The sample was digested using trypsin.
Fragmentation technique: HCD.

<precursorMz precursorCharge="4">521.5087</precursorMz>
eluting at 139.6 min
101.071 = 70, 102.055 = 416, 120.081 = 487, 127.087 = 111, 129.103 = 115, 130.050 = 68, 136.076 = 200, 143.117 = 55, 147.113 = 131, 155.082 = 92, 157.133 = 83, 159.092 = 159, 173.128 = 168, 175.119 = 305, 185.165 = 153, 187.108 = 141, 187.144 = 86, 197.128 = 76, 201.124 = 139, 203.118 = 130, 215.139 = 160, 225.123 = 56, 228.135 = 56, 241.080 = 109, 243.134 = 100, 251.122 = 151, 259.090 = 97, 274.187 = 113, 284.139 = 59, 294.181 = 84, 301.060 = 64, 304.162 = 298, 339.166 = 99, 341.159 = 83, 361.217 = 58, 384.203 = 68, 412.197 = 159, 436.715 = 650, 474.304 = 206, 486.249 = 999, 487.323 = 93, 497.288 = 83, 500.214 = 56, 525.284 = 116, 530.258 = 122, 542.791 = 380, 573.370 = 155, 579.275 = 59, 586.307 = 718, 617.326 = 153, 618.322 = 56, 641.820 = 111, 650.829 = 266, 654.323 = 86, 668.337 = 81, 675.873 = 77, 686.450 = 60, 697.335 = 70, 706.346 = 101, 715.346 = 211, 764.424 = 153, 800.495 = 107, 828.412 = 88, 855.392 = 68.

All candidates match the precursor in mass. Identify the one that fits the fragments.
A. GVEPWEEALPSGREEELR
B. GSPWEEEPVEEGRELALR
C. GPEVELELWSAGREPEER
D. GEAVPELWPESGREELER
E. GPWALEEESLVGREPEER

Choice E, GPWALEEESLVGREPEER. A count of matched b and y ions gives 1 for A, 2 for B, 5 for C, 2 for D and 14 for E.

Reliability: confident
Fragment matches:
| m/z | ion |
|---|---|
| 102.055 | E immonium |
| 127.087 | a2 |
| 155.082 | b2 |
| 159.092 | W immonium |
| 173.128 | int SL-CO |
| 175.119 | y1 |
| 201.124 | int SL |
| 215.139 | int LE-CO |
| 225.123 | int LE-H2O |
| 241.080 | int EE-H2O |
| 243.134 | int LE |
| 259.090 | int EE |
| 284.139 | int PW |
| 304.162 | y2 |
| 341.159 | b3 |
| 384.203 | a4 |
| 412.197 | b4 |
| 436.715 | y7++ |
| 486.249 | y8++ |
| 497.288 | a5 |
| 525.284 | b5 |
| 530.258 | y4 |
| 542.791 | y9++ |
| 586.307 | y10++ |
| 641.820 | y11-H2O++ |
| 650.829 | y11++ |
| 654.323 | b6 |
| 706.346 | y12-H2O++ |
| 715.346 | y12++ |
| 855.392 | y7-NH3 |